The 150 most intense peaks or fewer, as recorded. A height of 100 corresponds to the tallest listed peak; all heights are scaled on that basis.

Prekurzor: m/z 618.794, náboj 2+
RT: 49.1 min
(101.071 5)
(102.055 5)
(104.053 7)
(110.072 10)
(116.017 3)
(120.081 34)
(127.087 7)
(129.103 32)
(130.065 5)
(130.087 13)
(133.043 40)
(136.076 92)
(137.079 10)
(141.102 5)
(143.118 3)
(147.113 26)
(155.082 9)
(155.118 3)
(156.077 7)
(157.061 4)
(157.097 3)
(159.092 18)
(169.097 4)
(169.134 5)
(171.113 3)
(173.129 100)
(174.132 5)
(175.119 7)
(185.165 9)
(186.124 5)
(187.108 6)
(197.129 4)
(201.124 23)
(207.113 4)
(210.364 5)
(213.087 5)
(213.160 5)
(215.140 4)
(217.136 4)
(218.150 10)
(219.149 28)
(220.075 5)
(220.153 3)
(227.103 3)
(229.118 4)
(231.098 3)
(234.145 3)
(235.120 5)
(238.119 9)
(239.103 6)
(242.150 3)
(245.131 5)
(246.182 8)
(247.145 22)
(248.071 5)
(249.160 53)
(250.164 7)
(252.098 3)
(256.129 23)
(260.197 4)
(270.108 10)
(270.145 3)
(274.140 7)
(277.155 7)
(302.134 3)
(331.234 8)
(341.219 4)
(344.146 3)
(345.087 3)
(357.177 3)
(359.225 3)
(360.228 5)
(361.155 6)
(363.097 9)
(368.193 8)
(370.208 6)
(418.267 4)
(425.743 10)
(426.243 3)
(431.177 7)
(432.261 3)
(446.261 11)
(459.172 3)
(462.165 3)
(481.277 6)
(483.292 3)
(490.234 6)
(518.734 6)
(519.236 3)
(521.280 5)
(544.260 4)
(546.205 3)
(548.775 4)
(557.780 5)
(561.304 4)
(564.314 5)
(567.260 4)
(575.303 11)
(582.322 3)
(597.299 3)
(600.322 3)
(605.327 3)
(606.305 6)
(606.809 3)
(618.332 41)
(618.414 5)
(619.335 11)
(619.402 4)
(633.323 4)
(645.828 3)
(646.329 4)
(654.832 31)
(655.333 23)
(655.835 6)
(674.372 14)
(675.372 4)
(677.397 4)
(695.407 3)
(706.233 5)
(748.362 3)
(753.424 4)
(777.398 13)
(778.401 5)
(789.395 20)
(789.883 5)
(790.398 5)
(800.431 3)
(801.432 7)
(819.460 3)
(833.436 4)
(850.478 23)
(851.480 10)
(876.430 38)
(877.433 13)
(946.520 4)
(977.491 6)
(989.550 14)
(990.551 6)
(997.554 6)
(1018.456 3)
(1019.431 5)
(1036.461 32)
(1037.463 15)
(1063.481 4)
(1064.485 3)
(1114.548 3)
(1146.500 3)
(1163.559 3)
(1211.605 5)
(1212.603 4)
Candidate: SLC[Carbamidomethyl]SDVEDLAK, high
Modifications: carbamidomethylation on C3 | Theoretical neutral mass: 1235.5704 Da | Backbone bonds with an ion: 9 of 10 | Observed mass: 1235.573 Da
Fragment assignments: 173.13 a2 | 133.04 Imm-C(cam) | 876.43 y8 | 1036.46 y9 | 129.10 y1-H2O | 147.11 y1 | 201.12 b2 | 789.40 y7 | 1037.46 y9 isotope | 674.37 y6 | 877.43 y8 isotope | 130.09 y1-NH3 | 575.30 y5 | 446.26 y4 | 218.15 y2 | 363.10 internal C[Carbamidomethyl]SD | 331.23 y3 | 431.18 internal SDVE | 518.73 y9^2+ | 361.16 b3 | 790.40 y7 isotope | 102.06 Imm-E | 174.13 a2 isotope | 1019.43 b9 | 675.37 y6 isotope | 462.17 internal C[Carbamidomethyl]SDV | 459.17 internal DVED | 1018.46 y9-H2O | 519.24 y9^2+ isotope | 302.13 internal SDV | 345.09 internal C[Carbamidomethyl]SD-H2O | 344.15 internal DVE

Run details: The sample derives from Actinia fragacea. Experimental condition: extract: SDT buffer protein extract, trypsin digest. The peptides come from proteins digested with trypsin. Run on Q Exactive HF, fragmented with HCD.